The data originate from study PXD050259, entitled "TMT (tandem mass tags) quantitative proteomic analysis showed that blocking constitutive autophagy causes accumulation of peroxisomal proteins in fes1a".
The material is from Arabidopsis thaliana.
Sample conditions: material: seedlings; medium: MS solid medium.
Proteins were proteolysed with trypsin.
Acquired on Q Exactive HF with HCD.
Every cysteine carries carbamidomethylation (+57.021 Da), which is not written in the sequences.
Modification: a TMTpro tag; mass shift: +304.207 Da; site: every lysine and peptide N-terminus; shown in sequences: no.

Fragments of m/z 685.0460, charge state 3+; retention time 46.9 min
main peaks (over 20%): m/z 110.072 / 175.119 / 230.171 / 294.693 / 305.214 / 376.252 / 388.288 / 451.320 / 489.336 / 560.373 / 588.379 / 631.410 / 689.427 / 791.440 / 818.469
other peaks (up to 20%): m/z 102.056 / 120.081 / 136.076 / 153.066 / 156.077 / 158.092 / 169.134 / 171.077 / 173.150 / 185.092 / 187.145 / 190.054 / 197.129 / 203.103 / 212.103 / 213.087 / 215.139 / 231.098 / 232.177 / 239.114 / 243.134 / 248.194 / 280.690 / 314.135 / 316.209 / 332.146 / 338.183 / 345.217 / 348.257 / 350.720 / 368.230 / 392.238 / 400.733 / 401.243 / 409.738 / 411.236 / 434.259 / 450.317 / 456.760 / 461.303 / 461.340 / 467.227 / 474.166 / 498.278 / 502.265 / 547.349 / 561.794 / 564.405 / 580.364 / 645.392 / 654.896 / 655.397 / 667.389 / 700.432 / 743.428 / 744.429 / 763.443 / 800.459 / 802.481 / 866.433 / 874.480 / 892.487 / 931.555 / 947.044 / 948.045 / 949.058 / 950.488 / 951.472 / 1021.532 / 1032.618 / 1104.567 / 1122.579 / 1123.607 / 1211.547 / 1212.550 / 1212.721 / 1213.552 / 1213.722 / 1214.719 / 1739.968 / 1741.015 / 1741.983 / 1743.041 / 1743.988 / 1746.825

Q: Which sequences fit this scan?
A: AIAACTETIETHK
Probability correct: 0.99

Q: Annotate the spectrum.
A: 451.320 is y1 +K, 588.379 is y2 +H, 294.693 is y2++, 689.427 is y3 +T, 345.217 is y3++, 818.469 is y4 +E, 409.738 is y4++, 931.555 is y5 +I, 376.252 is b1 +A, 489.336 is b2 +I, 560.373 is b3 +A, 631.410 is b4 +A, 791.440 is b5 +C, 892.487 is b6 +T, 1021.532 is b7 +E, 1122.579 is b8 +T, 800.459 is y4-H2O, 400.733 is y4-H2O++, 874.480 is b6-H2O, 1104.567 is b8-H2O, 348.257 is a1, 461.340 is a2, 763.443 is a5, 187.145 is TI-CO internal, 197.129 is TI-H2O internal, 203.103 is TE-CO internal, 213.087 is TE-H2O internal, 215.139 is TI internal, 231.098 is TE internal, 239.114 is TH internal, 243.134 is IE internal, 314.135 is TET-H2O internal, 332.146 is TET internal, 102.056 is imm E, 110.072 is imm H, 305.214 is cleaved tag

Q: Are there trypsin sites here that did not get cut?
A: The peptide contains none.

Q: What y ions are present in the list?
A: y1, y2, y3, y4 and y5.

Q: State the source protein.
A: Eukaryotic translation initiation factor 2 subunit alpha homolog (At2g40290, Q9SIZ2), residues 270 to 282; it is shared, with other genes numbering 1.